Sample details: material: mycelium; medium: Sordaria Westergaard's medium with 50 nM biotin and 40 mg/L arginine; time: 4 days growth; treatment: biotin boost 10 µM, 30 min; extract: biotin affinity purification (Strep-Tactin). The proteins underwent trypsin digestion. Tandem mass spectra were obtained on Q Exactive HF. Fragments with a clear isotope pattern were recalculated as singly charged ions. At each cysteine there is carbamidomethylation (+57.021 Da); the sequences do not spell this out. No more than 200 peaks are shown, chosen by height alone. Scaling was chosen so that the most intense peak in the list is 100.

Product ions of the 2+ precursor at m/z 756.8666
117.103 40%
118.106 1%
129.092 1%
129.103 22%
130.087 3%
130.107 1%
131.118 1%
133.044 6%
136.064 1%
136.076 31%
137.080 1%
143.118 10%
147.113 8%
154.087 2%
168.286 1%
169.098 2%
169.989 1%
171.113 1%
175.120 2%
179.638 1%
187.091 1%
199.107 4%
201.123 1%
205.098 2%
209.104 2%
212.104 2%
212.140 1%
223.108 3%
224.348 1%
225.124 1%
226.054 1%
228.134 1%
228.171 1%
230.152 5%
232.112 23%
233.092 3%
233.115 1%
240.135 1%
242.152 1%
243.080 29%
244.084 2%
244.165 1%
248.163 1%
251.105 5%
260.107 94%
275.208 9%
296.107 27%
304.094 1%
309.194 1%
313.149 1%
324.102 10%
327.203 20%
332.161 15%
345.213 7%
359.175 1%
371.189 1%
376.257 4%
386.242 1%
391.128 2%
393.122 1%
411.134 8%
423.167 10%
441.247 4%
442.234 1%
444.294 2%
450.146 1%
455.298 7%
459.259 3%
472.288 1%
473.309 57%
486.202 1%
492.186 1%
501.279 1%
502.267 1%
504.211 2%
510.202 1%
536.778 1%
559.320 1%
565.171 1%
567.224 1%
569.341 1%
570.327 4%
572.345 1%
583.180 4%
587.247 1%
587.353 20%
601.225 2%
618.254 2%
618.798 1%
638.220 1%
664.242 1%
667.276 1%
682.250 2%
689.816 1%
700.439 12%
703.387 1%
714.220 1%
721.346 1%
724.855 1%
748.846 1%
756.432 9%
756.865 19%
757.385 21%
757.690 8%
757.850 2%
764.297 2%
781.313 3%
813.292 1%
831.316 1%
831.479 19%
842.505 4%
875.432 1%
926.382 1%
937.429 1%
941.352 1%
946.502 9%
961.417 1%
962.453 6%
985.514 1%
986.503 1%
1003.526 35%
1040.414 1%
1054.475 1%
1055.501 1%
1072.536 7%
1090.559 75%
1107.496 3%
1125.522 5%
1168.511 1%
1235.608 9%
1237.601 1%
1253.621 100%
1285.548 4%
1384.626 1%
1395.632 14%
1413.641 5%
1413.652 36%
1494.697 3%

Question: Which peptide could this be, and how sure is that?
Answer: VCYSGDMLNPTKK (near certain)

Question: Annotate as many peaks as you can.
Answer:
y1	147.113
y2	275.208
y3	376.257
y4	473.309
y5	587.353
y6	700.439
y7	831.479
y8	946.502
y9	1003.526
y9^2+	502.267
y10	1090.559
y11	1253.621
y12	1413.652
b2	260.107
b3	423.167
b4	510.202
b5	567.224
b6	682.250
b7	813.292
b8	926.382
b9	1040.414
y1-18	129.103
y1-17	130.087
y4-18	455.298
y5-18	569.341
y5-17	570.327
y9-18	985.514
y9-17	986.503
y10-18^2+	536.778
y11-18	1235.608
y11-17^2+	618.798
y12-18	1395.632
b6-18	664.242
a2	232.112
parent^2+	756.865
int. PT-28	171.113
int. PT	199.107
int. NP	212.104
int. TK-18	212.140
int. YS-28	223.108
int. LN	228.134
int. TK	230.152
int. YS-18	233.092
int. YS	251.105
int. CY-28	296.107
int. GDM	304.094
int. PTK-18	309.194
int. NPT	313.149
int. CY	324.102
int. PTK	327.203
int. MLN	359.175
int. SGDM	391.128
int. CYS-18	393.122
int. CYS	411.134
int. NPTK	441.247
immonium C(cam)	133.044
immonium Y	136.076
y1-18 M+1	130.107
immonium Y M+1	137.080
a2 M+1	233.115

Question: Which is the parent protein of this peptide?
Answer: Pyruvate carboxylase (SMACR_05967, A0A8S8ZUM7), residues 677 to 689.

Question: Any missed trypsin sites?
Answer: Yes, 1: after K12.

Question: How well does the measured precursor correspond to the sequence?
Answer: The calculated m/z equals 756.8629; accordingly, the error equals +4.9 ppm.

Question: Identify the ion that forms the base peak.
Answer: The peak at m/z 1253.621 belongs to y11, i.e. the last 11 residues (YSGDMLNPTKK), charge 1+.